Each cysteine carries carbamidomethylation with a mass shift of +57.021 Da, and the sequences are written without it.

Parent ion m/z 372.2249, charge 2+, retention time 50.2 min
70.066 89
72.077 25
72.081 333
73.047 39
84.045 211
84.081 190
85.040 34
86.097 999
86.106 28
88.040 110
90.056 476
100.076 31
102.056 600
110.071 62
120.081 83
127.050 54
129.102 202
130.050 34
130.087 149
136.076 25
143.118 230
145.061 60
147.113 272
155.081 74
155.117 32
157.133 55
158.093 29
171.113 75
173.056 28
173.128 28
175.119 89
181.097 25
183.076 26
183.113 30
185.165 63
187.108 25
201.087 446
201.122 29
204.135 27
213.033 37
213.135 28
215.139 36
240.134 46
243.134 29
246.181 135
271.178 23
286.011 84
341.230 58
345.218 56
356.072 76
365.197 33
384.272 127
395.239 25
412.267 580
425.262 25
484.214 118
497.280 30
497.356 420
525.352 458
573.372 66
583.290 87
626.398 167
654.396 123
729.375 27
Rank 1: RLAALEA
Probability: 0.85
Runners-up: none close
PTMs: none
Calculated mass: 742.4337 Da
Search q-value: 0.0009
Order not shown by the fragments: R1-A3
Fragment ions: immonium L/I = 86.097, immonium E = 102.056, b4 = 412.267, y1 = 90.056, b5 = 525.352, y2-18 = 201.087, a5 = 497.356, immonium E-18 = 84.045, a6 = 626.398, a4 = 384.272, b6 = 654.396, b3 = 341.230, b4-17 = 395.239

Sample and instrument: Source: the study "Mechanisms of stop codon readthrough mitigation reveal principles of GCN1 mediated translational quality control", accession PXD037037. The study's record names Caenorhabditis elegans and Homo sapiens. Protease used: trypsin. Mass spectrometer Q Exactive HF, fragmentation HCD.